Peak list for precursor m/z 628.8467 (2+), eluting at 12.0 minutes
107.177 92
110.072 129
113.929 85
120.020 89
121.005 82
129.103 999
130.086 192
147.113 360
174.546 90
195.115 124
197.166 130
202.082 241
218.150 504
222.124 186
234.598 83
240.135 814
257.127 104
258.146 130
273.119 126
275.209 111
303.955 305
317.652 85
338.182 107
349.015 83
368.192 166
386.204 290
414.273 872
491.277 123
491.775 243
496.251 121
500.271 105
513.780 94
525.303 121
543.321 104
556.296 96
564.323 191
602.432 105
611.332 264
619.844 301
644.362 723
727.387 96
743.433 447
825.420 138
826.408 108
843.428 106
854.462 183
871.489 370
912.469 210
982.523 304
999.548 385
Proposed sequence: EKQQVTEPVAK [high]
Modifications: none; Monoisotopic mass: 1255.6772 Da; Precursor mass error: +1.3 ppm; Backbone bonds with an ion: 9 of 10; Residues whose order the peaks leave open: P8-V9
Peaks accounted for:
y1-H2O: 129.103
y1-NH3: 130.086
y1: 147.113
y2: 218.150
b2-H2O: 240.135
internal QQ: 257.127
b2: 258.146
b3-H2O: 368.192
b3: 386.204
y4: 414.273
y9-H2O++: 491.277
b4-H2O: 496.251
y9++: 500.271
y5-H2O: 525.303
y5: 543.321
y10++: 564.323
p-H2O++: 619.844
y6: 644.362
y7: 743.433
b7-H2O: 825.420
b7: 843.428
y8-NH3: 854.462
y8: 871.489
y9-NH3: 982.523
y9: 999.548

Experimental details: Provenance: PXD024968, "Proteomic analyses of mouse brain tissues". Sample origin: Mus musculus. Proteins were digested with trypsin. Precursors were fragmented using HCD; instrument: Q Exactive HF.